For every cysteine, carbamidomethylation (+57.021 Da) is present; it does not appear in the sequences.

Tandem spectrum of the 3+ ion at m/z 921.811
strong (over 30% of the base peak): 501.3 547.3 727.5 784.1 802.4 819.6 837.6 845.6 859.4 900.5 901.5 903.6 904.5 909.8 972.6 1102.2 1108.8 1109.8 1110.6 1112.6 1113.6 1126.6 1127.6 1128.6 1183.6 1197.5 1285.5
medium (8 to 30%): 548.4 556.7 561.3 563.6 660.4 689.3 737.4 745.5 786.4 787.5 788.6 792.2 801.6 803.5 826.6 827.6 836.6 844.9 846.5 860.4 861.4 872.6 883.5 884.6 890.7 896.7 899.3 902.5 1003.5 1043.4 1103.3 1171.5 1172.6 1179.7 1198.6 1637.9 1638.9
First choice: FAGDLGQLVAAQNPALAQ[-17.0265]VAGQIPSDTK 65%
Neutral mass: 2762.411 Da
Annotation: 547.3 = y5 | 1126.6 = y11 | 901.5 = b9 | 802.4 = b8 | 1102.2 = y22++ | 1127.6 = y11 M+1 | 784.1 = b16++ | 727.5 = b15++ | 819.6 = b17++ | 845.6 = y8 | 1285.5 = b13 | 1197.5 = y12 | 972.6 = b10 | 660.4 = y6 | 803.5 = b8 M+1 | 902.5 = b9 M+1 | 1171.5 = b12 | 561.3 = b6 | 846.5 = y8 M+1 | 861.4 = y17++ | 788.6 = y7 or y16-NH3++ | 1637.9 = b17 | 896.7 = y18++ | 689.3 = b7 | 1198.6 = y12 M+1 | 883.5 = b9-H2O | 1638.9 = b17 M+1 | 1043.4 = b11 or b22-H2O++ | 548.4 = y5 M+1

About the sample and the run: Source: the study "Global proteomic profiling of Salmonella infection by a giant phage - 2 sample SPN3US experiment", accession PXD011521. Cleaved with trypsin. The mass spectrometer used for acquisition was LTQ Orbitrap Velos. Expect fragment mass errors of up to 0.5 m/z.